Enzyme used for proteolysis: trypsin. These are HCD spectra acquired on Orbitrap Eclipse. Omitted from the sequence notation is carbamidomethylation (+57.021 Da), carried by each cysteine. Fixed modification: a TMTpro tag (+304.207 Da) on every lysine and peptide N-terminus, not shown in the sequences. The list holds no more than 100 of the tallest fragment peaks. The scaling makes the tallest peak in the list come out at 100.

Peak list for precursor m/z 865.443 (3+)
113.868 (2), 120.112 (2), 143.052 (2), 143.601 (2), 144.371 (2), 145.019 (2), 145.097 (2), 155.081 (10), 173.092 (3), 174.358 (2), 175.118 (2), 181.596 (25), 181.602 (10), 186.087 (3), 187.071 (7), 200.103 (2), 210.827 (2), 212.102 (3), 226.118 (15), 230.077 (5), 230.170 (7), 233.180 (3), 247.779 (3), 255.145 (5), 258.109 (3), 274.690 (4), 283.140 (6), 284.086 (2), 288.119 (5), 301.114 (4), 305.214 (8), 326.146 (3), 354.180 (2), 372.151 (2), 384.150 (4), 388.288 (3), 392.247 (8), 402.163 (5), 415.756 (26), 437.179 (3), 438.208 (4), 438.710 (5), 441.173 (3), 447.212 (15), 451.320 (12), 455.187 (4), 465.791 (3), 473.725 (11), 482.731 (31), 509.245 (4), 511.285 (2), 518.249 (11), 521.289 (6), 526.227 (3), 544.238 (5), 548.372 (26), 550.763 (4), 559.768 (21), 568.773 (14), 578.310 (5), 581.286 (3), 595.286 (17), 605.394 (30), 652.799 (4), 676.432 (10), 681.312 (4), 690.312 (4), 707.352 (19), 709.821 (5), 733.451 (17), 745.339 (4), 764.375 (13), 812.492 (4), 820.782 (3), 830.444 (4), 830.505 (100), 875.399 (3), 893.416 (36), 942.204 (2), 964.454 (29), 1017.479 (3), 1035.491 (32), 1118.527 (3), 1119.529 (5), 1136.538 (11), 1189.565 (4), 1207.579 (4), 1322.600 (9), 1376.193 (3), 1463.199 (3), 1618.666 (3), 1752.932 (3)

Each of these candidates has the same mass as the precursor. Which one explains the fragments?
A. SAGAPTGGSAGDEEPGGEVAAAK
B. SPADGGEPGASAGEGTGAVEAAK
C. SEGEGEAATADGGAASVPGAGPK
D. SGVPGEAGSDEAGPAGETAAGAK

The peptide is SEGEGEAATADGGAASVPGAGPK (C). Series b and y, matched ions: 2 for A, 2 for B, 19 for C and 2 for D.

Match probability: 0.99
Labelled peaks:
internal-AT-CO 145.097
internal-PG 155.081
internal-AT 173.092
internal-GGA 186.087
internal-EG 187.071
internal-GAA 200.103
internal-PGA 226.118
internal-DGG 230.077
internal-GEA 258.109
y2^2 274.690
internal-PGAG 283.140
internal-TAD 288.119
internal-ADGG 301.114
whole tag 305.214
b1 392.247
y6^2 415.756
y1 451.320
b2 521.289
y2 548.372
b3 578.310
y3 605.394
y4 676.432
b4 707.352
y5 733.451
b5 764.375
y6 830.505
b6-H2O 875.399
b6 893.416
b7 964.454
b8-H2O 1017.479
b8 1035.491
b9-H2O 1118.527
b9 1136.538
b10-H2O 1189.565
b10 1207.579
b11 1322.600